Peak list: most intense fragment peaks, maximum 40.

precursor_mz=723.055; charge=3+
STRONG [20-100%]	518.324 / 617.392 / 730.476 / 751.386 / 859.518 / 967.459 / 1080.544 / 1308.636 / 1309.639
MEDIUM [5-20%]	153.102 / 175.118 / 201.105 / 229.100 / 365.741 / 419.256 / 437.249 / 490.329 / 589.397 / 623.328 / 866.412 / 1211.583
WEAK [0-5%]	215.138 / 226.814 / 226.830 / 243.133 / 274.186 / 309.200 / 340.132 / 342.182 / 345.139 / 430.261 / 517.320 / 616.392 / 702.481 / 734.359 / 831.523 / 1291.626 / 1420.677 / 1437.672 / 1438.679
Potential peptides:
#1 (tmtpro)-GGVVIEPMLTDQWYVR 99%
Elemental formula: C93[13C]7H156N22[15N]2O27S | Share of listed intensity explained: 92% | Bonds covered: 14 of 15 | Precursor neutral mass: 2166.143 Da | Order not shown by the fragments: G1-G2
Identified fragments: 175.118 y1, 274.186 y2, 437.249 y3, 623.328 y4, 751.386 y5, 866.412 y6, 967.459 y7, 1080.544 y8, 1211.583 y9, 1308.636 y10, 1437.672 y11, 419.256 b2, 518.324 b3, 617.392 b4, 730.476 b5, 859.518 b6, 734.359 y5-NH3, 490.329 a3, 589.397 a4, 702.481 a5, 831.523 a6, 201.105 int(PM-CO), 215.138 int(LT), 229.100 int(PM), 243.133 int(IE), 342.182 int(PML), 345.139 int(TDQ), 1309.639 y10 iso1, 1438.679 y11 iso1

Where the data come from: Digestion: trypsin. The measurements were made on Orbitrap Fusion Lumos.